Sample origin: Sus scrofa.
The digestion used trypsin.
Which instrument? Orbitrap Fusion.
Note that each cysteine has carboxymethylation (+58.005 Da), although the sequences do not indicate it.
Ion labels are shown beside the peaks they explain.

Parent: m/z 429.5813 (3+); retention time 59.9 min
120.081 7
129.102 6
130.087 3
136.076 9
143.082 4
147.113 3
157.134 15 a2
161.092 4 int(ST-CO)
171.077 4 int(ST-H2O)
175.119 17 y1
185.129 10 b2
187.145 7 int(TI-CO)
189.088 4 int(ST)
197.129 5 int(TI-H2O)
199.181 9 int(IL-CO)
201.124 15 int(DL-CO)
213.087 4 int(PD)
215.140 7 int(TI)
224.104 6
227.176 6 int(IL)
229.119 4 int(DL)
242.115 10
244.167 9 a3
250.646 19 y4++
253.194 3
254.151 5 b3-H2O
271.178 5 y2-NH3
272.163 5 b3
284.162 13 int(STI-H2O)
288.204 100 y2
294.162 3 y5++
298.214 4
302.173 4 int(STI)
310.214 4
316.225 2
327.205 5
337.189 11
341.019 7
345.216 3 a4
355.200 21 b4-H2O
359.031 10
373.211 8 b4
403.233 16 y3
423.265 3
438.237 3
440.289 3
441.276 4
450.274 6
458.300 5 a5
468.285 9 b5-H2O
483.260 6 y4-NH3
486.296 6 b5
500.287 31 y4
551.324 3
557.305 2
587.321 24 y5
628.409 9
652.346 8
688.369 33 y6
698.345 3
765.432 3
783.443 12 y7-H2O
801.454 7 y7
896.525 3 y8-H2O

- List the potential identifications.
  IASTILTSPDLR
Confidence: 99%

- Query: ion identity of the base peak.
  It is y2 at m/z 288.204: the last 2 residues (LR), charge 1+.

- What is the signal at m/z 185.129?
  m/z 185.129 is labelled b2, which refers to the first 2 residues (IA), charge 1+.

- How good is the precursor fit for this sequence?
  m/z (calc) = 429.5820; error = -1.6 ppm.

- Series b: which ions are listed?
  b2, b3, b4 and b5.